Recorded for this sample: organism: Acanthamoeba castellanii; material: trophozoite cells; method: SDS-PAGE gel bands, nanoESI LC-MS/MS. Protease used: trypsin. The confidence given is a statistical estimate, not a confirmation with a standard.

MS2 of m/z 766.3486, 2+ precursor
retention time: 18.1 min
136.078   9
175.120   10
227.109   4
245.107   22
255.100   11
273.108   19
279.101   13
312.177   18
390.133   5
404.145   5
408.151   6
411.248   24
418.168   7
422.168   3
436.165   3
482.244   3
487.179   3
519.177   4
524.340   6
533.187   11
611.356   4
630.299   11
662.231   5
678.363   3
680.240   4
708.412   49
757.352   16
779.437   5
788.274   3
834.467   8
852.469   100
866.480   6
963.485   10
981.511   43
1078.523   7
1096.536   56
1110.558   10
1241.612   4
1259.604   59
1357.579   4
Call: E[Methyl]EYDESGPSIVHR (prob. 45%); or EE[Methyl]YDESGPSIVHR (prob. 45%)
What each peak is, assuming the first: 852.47 -> y8, 1259.60 -> y11, 1096.54 -> y10, 708.41 -> y6, 981.51 -> y9, 411.25 -> y3, 245.11 -> a2, 273.11 -> b2, 312.18 -> y2, 757.35 -> precursor-18^2+, 279.10 -> internal YD, 255.10 -> b2-18, 533.19 -> b4-18, 630.30 -> y11^2+, 963.49 -> y9-18, 175.12 -> y1, 136.08 -> Imm-Y, 834.47 -> y8-18, 418.17 -> b3-18, 1078.52 -> y10-18, 524.34 -> y4, 662.23 -> b5-18, 680.24 -> b5, 611.36 -> y5, 1241.61 -> y11-18, 1357.58 -> b12, 482.24 -> y9-18^2+, 436.17 -> b3